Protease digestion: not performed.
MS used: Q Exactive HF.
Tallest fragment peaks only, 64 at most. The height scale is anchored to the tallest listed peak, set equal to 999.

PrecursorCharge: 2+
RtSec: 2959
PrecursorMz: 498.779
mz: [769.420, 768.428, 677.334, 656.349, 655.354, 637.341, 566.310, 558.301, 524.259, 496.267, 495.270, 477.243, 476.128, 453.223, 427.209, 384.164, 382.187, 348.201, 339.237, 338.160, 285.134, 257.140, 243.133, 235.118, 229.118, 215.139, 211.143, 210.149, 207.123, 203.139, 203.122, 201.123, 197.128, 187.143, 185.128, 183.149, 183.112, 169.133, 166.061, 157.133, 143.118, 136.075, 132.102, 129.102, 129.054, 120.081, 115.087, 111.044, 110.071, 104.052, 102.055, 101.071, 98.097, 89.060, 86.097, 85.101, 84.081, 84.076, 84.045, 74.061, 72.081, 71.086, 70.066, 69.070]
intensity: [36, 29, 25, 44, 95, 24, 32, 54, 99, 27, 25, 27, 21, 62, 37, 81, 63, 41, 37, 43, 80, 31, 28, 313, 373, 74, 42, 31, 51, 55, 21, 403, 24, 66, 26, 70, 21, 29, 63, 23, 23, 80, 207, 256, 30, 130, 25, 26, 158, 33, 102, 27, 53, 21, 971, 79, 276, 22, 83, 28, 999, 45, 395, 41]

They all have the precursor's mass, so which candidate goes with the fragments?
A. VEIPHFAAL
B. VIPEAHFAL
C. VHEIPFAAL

Candidate A, VEIPHFAAL. A count of matched b and y ions gives 5 for A, 3 for B and 2 for C.

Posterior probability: 95%
Marked peaks: y1 = 132.102, y2 = 203.139, y5 = 558.301, y6 = 655.354, b2 = 229.118, y2-H2O = 185.128, a2 = 201.123, internal IP-CO = 183.149, internal PH-CO = 207.123, internal IP = 211.143, internal EI-CO = 215.139, internal PH = 235.118, internal EI = 243.133, internal HF-CO = 257.140, internal HF = 285.134, internal IPH = 348.201, internal PHF = 382.187, internal HFAA = 427.209, internal PHFA = 453.223, internal EIPH = 477.243, internal IPHF = 495.270, internal PHFAA = 524.259, imm P = 70.066, imm V = 72.081, imm E-H2O = 84.045, imm L/I = 86.097, imm E = 102.055, imm H = 110.071, imm F = 120.081